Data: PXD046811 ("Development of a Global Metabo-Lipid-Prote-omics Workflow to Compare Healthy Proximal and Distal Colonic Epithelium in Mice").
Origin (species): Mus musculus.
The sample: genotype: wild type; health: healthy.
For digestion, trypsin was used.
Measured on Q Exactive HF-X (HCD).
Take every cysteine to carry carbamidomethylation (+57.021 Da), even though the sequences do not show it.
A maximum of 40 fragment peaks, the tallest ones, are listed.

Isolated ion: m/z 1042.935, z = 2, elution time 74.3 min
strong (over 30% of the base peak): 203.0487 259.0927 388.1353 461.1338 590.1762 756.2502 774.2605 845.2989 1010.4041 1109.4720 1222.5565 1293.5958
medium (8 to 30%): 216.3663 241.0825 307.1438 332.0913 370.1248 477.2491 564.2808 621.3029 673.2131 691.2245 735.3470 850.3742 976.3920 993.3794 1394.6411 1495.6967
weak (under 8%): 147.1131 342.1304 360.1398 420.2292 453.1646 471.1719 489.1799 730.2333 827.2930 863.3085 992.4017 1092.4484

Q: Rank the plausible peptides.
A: [Acetyl]-CEEETTALVCDNGSGLCK, probability 99%

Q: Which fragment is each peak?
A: 1010.4041: y9, 845.2989: b7-H2O, 1109.4720: y10, 1222.5565: y11, 590.1762: b4, 259.0927: int(EE), 461.1338: b3, 774.2605: b6-H2O, 203.0487: b1, 1293.5958: y12, 388.1353: int(EEE), 307.1438: y2, 332.0913: b2, 691.2245: b5, 735.3470: y7, 850.3742: y8, 673.2131: b5-H2O, 477.2491: y4, 241.0825: int(EE-H2O), 1394.6411: y13, 621.3029: y6, 370.1248: int(EEE-H2O), 1495.6967: y14, 993.3794: y9-NH3, 564.2808: y5, 976.3920: b8, 863.3085: b7, 342.1304: int(EET-H2O), 147.1131: y1, 360.1398: int(EET), 420.2292: y3, 489.1799: int(EEET), 992.4017: y9-H2O, 1092.4484: y10-NH3

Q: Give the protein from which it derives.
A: Actin, gamma-enteric smooth muscle (Actg2, P63268), residues 2 to 19 (shared; other genes: 1).

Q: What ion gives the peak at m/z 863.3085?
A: The ion at m/z 863.3085 is b7, corresponding to the first 7 residues (CEEETTA), charge 1+.

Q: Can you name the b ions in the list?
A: b1, b2, b3, b4, b5, b7 and b8.

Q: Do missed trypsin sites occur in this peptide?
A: None.